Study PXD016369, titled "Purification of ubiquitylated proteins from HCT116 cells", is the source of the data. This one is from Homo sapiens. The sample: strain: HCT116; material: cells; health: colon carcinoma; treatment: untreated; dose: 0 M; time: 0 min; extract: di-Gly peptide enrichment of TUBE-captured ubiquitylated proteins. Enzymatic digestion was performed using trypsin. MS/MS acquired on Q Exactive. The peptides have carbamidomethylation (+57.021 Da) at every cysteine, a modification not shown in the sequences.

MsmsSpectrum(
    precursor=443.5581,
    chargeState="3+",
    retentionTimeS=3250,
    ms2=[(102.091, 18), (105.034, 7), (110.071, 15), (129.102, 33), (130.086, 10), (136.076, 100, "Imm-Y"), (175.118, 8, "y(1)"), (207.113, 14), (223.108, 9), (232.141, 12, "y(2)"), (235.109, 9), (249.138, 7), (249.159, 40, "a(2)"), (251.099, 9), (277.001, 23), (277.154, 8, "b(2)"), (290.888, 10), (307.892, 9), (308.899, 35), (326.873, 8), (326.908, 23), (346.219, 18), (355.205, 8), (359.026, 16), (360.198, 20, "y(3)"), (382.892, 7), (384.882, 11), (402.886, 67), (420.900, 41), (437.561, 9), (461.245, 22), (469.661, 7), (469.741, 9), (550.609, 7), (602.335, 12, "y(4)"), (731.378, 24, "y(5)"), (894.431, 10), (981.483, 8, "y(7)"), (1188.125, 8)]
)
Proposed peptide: LYASYEK(gg)QGR (prob. 99%)
Mods: a diglycine remnant of ubiquitin on K7 | Calculated monoisotopic mass: 1327.6521 Da | Share of listed intensity explained: 33% | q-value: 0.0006 | Protein: Ribonucleoside-diphosphate reductase large subunit (RRM1, P23921) | Position in protein: 370-379 | Protein's organism: Homo sapiens